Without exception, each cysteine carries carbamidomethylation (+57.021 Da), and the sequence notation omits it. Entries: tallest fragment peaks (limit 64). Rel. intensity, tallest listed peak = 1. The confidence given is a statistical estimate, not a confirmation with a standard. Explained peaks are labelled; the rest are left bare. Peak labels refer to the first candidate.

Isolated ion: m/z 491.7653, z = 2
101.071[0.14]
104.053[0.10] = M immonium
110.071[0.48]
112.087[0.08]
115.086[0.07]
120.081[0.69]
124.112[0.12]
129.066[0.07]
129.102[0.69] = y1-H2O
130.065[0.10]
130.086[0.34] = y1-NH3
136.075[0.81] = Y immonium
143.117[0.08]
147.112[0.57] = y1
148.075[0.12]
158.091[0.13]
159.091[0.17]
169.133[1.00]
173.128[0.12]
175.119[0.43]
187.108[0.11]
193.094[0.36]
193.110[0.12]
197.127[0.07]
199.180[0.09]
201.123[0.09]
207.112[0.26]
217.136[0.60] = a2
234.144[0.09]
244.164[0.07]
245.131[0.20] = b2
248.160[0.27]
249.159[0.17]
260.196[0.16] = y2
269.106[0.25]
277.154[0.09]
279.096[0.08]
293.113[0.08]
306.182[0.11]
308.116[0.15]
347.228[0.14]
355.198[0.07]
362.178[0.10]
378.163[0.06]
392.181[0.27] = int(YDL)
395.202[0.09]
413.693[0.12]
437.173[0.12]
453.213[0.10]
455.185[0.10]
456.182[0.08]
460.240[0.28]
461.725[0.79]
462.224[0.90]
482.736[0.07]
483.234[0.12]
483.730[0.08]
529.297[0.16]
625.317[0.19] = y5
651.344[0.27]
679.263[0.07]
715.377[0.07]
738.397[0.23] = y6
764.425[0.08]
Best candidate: LMLSYDLK, 0.90; alternatively LMIYEVSK, 0.05
More than one sequence is compatible with the scan.
Elemental formula: C45H75N9O13S | Calculated mass: 981.5205 Da | Mass error: -4.5 ppm | Matched intensity: 29% | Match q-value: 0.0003 | From protein: Nuclear pore membrane glycoprotein 210-like (NUP210L, Q5VU65) | Residues: 1560-1567 | Protein's organism: Homo sapiens

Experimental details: Species in the dataset: Mycobacterium tuberculosis and Homo sapiens. Conditions of this sample: extract: FASP tryptic digest. Digestion was done with trypsin. Instrument and fragmentation method: Q Exactive, HCD.